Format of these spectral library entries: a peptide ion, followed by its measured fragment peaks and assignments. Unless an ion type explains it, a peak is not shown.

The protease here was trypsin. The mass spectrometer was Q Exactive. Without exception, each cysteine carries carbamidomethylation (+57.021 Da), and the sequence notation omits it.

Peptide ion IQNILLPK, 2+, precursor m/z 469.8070
m=101.0716 i=85 Q immonium
m=129.1026 i=343 y1-H2O
m=130.0869 i=117 y1-NH3
m=147.1132 i=231 y1
m=225.1232 i=106 b2-NH3
m=226.1556 i=169 y2-H2O
m=242.1506 i=179 b2
m=244.1662 i=999 y2
m=339.1667 i=271 b3-NH3
m=341.2189 i=423 int. NIL
m=356.1932 i=286 b3
m=357.2498 i=194 y3
m=451.2665 i=67 b4-H2O
m=452.2530 i=144 b4-NH3
m=697.4604 i=99 y6
Confidence: 98%

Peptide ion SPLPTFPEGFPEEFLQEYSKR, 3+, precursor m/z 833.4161
m=120.0814 i=599 F immonium
m=136.0757 i=43 Y immonium
m=157.0976 i=322 a2
m=171.1133 i=89 int. PT-CO
m=175.1194 i=148 y1
m=181.0977 i=267 int. PT-H2O
m=183.1500 i=39 int. PL-CO
m=185.0927 i=309 b2
m=199.1085 i=293 int. PT
m=211.1444 i=38 int. PL
m=227.1031 i=291 int. PE
m=280.1658 i=59 b3-H2O
m=284.1248 i=192 int. PEG
m=298.1764 i=78 b3
m=328.1667 i=100 int. PTF-H2O
m=346.1768 i=37 int. PTF
m=356.1448 i=151 int. PEE
m=390.2468 i=73 y3
m=431.1924 i=119 int. FPEG
m=553.3105 i=123 y4
m=682.3514 i=145 y5
m=793.3826 i=79 y6-NH3
m=810.4119 i=291 y6
m=923.4965 i=170 y7
m=1070.5664 i=120 y8
m=1199.6102 i=84 y9
m=1328.6450 i=61 y10
m=1425.7019 i=999 y11
m=1428.6785 i=50 b13
m=1855.8895 i=207 y15
Confidence: 99%

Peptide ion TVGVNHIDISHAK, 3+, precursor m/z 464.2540
m=110.0716 i=629 H immonium
m=130.0866 i=51 y1-NH3
m=147.1128 i=66 y1
m=157.0975 i=46 int. VG
m=173.1286 i=999 a2
m=200.1396 i=29 y2-H2O
m=201.1237 i=93 b2
m=207.0876 i=34 int. SH-H2O
m=209.1038 i=54 int. HA
m=218.1501 i=109 y2
m=224.1138 i=24 int. NH-CO
m=225.0981 i=35 int. SH
m=251.1501 i=23 int. HI
m=252.1090 i=58 int. NH
m=355.2084 i=42 y3
m=408.1978 i=78 int. GVNH
m=442.2416 i=41 y4
m=453.2133 i=28 int. DISH
m=555.3268 i=51 y5
m=670.3533 i=99 y6
m=783.4379 i=98 y7
m=818.4131 i=29 b8-H2O
m=836.4236 i=38 b8
m=920.5029 i=110 y8
m=1190.6357 i=69 y11
Confidence: 99%